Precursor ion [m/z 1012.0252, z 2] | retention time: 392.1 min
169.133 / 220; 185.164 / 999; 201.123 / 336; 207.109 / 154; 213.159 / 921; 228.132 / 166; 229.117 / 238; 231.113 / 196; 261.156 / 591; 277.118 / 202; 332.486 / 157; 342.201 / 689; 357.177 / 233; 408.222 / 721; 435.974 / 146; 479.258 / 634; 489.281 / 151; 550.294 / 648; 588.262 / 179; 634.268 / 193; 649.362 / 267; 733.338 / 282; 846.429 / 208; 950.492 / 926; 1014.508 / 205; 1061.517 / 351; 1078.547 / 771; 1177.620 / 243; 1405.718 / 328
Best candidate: IVEFEDLVQSVDVAAFNK (very strong, 99%)
Modifications: none
Error: +2.4 ppm
Share of listed intensity explained: 86%
Observed mass: 2022.036 Da
Explained peaks: a2 (185.164), int(VE-28) (201.123), b2 (213.159), int(VQ) (228.132), int(VE) (229.117), y2 (261.156), int(EF) (277.118), b3 (342.201), int(DVAA) (357.177), y3 (408.222), y4 (479.258), y5 (550.294), y6 (649.362), b6 (733.338), b7 (846.429), y9 (950.492), y10-17 (1061.517), y10 (1078.547), y11 (1177.620), y13 (1405.718)

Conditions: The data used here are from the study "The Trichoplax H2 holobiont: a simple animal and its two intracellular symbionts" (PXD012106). The sample derives from Trichoplax sp. H2. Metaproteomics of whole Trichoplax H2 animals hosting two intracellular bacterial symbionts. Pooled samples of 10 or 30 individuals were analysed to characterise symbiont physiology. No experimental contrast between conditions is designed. Experimental condition: material: whole animals. Protein digestion was performed with trypsin. Instrument: Q Exactive, HCD.